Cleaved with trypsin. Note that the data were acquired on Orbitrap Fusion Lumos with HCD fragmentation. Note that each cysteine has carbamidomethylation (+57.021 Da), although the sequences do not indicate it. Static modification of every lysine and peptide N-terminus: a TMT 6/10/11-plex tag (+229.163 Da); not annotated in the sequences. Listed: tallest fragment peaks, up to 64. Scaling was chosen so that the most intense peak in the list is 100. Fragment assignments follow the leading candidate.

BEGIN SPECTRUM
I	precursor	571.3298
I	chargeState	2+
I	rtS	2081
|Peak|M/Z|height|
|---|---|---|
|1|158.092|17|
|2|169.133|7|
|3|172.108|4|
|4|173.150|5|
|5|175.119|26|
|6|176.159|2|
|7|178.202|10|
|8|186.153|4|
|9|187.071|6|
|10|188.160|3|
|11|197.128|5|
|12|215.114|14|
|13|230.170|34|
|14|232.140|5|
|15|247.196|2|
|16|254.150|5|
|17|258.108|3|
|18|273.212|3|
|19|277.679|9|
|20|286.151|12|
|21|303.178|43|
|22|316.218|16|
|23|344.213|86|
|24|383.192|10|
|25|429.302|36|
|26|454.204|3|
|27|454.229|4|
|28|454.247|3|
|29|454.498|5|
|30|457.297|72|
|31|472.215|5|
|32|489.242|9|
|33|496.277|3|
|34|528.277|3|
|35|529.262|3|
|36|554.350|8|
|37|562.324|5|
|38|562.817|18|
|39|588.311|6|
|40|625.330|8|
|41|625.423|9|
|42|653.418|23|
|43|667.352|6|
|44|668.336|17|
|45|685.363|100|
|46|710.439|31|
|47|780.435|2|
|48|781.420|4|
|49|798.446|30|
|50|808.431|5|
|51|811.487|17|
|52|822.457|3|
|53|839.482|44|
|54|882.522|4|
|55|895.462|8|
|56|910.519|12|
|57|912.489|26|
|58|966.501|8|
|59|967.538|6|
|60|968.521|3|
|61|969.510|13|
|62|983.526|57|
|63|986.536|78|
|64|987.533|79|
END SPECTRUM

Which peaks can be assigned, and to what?
y1 +R 175.119
y2 +G 232.140
y3 +A 303.178
y5 +GE 489.242
y6 +V 588.311
y7 +P 685.363
y8 +L 798.446
b1 +N 344.213
b2 +L 457.297
b3 +P 554.350
b4 +V 653.418
b5 +G 710.439
b6 +E 839.482
b7 +A 910.519
b8 +G 967.538
y1-NH3 158.092
y2-NH3 215.114
y3-NH3 286.151
y5-NH3 472.215
y7-H2O 667.352
y7-NH3 668.336
y8-H2O 780.435
y8-NH3 781.420
b6-NH3 822.457
a1 316.218
a2 429.302
a4 625.423
a6 811.487
a7 882.522
p-H2O²⁺ 562.324
p-NH3²⁺ 562.817
int PV-CO 169.133
int GE 187.071
int PV 197.128
int PVG 254.150
int GEA 258.108
int PVGE 383.192
int PVGEA 454.229
tag ion 230.170

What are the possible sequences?
NLPVGEAGR (99%)

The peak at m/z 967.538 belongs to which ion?
The signal at m/z 967.538 corresponds to b8, namely the first 8 residues (NLPVGEAG), charge 1+.

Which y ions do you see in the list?
y1, y2, y3, y5, y6, y7 and y8.

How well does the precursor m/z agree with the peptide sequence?
Calc. m/z 571.3300, error -0.3 ppm.